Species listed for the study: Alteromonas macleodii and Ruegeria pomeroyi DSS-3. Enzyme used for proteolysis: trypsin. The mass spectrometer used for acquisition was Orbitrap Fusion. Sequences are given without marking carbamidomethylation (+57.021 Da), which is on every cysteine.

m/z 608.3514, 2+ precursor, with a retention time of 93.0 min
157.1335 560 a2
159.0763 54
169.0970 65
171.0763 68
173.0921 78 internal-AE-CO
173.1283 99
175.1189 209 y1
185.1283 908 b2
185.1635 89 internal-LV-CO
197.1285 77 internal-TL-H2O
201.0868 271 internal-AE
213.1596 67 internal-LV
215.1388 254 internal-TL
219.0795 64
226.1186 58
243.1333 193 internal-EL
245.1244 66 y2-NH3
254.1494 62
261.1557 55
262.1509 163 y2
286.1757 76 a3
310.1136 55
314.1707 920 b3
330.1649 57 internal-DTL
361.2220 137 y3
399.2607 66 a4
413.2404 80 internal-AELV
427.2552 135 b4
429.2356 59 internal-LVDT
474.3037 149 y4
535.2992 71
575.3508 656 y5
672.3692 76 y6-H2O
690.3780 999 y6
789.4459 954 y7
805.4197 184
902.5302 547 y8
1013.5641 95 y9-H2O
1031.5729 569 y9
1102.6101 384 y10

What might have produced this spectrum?
IAELVDTLVSR
How sure: 0.99
Other contenders: none

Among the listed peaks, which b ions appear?
b2, b3 and b4.